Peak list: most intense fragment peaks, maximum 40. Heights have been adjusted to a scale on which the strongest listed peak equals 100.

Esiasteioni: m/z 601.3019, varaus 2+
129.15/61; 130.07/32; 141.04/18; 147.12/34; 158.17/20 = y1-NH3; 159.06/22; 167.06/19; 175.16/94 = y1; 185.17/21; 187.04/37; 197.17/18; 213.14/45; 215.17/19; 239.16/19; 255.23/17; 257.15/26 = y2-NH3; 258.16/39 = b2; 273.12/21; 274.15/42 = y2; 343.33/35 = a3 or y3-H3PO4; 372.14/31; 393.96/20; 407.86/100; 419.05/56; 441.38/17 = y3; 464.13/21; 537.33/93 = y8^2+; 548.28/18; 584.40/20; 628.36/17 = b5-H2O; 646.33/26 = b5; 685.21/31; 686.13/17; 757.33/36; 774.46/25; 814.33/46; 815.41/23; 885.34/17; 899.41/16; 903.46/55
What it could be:
- KELFKDS(ph)VR (90%)
- DRFEHELQK (5%)
Mods: phosphorylation on S7
Bonds covered: 6 of 8

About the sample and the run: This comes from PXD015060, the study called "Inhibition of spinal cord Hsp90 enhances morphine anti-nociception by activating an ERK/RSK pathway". Source species: Mus musculus. Conditions of this sample: material: spinal cord lysate; extract: SDS-PAGE gel slice, in-gel trypsin digest. Note that the instrument was Orbitrap Fusion Lumos. Expect fragment mass errors of up to 0.5 m/z.